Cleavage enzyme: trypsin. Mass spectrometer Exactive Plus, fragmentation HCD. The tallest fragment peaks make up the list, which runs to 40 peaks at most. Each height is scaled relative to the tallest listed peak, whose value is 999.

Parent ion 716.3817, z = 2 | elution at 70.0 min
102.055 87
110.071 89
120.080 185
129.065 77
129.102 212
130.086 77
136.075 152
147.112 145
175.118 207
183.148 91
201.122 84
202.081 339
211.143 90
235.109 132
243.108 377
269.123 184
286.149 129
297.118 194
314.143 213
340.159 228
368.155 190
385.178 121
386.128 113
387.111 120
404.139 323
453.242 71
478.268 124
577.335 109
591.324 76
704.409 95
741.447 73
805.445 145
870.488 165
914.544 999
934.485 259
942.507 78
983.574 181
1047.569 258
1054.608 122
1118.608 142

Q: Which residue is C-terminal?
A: Lysine, symbol K.

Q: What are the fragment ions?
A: 147.112 = y1 +K | 478.268 = y4 +M[Oxidation]AL | 577.335 = y5 +V | 805.445 = y7 +EV | 934.485 = y8 +E | 1047.569 = y9 +L | 1118.608 = y10 +A | 129.065 = b2 +AG | 243.108 = b3 +N | 314.143 = b4 +A | 385.178 = b5 +A | 129.102 = y1-H2O | 130.086 = y1-NH3 | 741.447 = y7-CH4SO | 870.488 = y8-CH4SO | 983.574 = y9-CH4SO | 1054.608 = y10-CH4SO | 297.118 = b4-NH3 | 368.155 = b5-NH3 | 286.149 = a4 | 102.055 = E immonium

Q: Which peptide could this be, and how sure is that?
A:
1. AGNAALEEVVM[Oxidation]ALK (confidence 99%)

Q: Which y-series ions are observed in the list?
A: y1, y4, y5, y7, y8, y9 and y10.

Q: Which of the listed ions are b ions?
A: b2, b3, b4 and b5.

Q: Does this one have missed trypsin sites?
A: The peptide contains none.